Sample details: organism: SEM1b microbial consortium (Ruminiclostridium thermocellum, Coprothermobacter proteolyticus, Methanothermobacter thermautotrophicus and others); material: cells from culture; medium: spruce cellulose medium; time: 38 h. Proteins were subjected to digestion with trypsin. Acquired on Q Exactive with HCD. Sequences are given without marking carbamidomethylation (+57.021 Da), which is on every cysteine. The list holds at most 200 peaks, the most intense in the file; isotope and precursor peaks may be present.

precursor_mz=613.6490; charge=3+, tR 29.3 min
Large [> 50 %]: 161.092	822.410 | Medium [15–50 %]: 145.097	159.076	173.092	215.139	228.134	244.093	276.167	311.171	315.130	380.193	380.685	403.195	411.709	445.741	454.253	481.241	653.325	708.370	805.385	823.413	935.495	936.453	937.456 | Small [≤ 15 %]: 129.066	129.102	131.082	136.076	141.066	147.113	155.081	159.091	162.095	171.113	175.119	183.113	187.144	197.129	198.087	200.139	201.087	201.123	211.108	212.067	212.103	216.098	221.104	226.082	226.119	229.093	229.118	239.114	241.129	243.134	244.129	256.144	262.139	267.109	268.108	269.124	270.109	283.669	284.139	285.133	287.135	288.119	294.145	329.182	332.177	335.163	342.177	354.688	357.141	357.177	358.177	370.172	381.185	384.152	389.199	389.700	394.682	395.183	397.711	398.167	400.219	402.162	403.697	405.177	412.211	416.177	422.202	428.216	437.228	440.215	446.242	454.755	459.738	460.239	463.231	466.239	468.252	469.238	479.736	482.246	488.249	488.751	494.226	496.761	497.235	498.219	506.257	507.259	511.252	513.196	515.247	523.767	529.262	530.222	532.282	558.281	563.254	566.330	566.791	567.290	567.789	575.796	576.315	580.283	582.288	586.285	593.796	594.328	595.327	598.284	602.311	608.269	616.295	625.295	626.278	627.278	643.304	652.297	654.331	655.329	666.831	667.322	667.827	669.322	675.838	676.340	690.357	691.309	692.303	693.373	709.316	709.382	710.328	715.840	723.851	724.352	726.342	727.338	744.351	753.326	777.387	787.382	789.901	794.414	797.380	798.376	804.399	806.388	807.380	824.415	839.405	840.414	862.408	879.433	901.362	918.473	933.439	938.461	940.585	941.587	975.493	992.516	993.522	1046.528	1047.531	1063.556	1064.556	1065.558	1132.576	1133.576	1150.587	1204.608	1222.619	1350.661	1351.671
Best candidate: LEHTINNLGASAENLTAA [0.99]
Mods: none
Chemical formula: C77H127N23O29
Monoisotopic mass: 1837.9170 Da
Mass error: +4.4 ppm
Explained intensity: 60%
Backbone bonds with an ion: 13 of 17
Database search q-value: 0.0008
Source protein: Flagellin (fla, L7VMT1)
Measured neutral mass: 1837.925 Da
Cleavage: one end was not made by the enzyme
Peak labels: 129.066 internal GA | 131.082 internal AS-CO | 141.066 internal AS-H2O | 145.097 internal TA-CO | 155.081 internal TA-H2O | 159.076 internal AS | 161.092 y2 | 162.095 y2 isotope | 171.113 internal LG | 173.092 internal TA | 198.087 internal GAS-H2O | 200.139 internal IN-CO | 201.087 internal AE | 215.139 a2 | 216.098 internal GAS | 221.104 internal HT-H2O | 226.082 internal EN-H2O | 228.134 internal IN | 229.093 internal NN | 239.114 internal HT | 243.134 b2 | 244.093 internal EN | 244.129 y3-H2O | 262.139 y3 | 267.109 internal EH | 270.109 internal SAE-H2O | 287.135 internal GASA | 288.119 internal SAE | 311.171 internal TIN-H2O | 315.130 internal AEN | 329.182 internal TIN | 342.177 internal INN | 354.688 b6^2 | 357.177 internal ENL | 380.193 b3 | 400.219 internal NLTA | 402.162 internal SAEN | 403.195 b7-NH3^2 | 403.697 b7-NH3^2 isotope | 411.709 b7^2 | 412.211 b7^2 isotope | 428.216 internal AENL | 459.738 b8-NH3^2 | 460.239 b8-NH3^2 isotope | 463.231 b4-H2O | 466.239 internal HTIN | 468.252 b8^2 | 481.241 b4 | 482.246 b4 isotope | 488.249 b9-NH3^2 | 488.751 b9-NH3^2 isotope | 496.761 b9^2 | 523.767 b10-NH3^2 | 532.282 b10^2 | 566.330 a5 | 566.791 b11-H2O^2 | 567.290 b11-H2O^2 isotope | 567.789 b11-H2O^2 2nd isotope | 575.796 b11^2 | 576.315 b5-H2O | 594.328 b5 | 595.327 b5 isotope | 602.311 b12-H2O^2 | 666.831 b13-H2O^2 | 667.322 b13-NH3^2 | 667.827 b13-NH3^2 isotope | 675.838 b13^2 | 676.340 b13^2 isotope | 690.357 b6-H2O | 708.370 b6 | 723.851 b14-H2O^2 | 724.352 b14-H2O^2 isotope | 789.901 y16-H2O^2 | 794.414 a7 | 804.399 b7-H2O | 805.385 b7-NH3 | 806.388 b7-NH3 isotope | 822.410 b7 | 823.413 b7 isotope | 824.415 b7 2nd isotope | 918.473 b8-NH3 | 935.495 b8 | 975.493 b9-NH3 | 992.516 b9 | 993.522 b9 isotope | 1046.528 b10-NH3 | 1047.531 b10-NH3 isotope | 1063.556 b10 | 1064.556 b10 isotope | 1065.558 b10 2nd isotope | 1132.576 b11-H2O | 1133.576 b11-H2O isotope | 1150.587 b11 | 1350.661 b13 | 1351.671 b13 isotope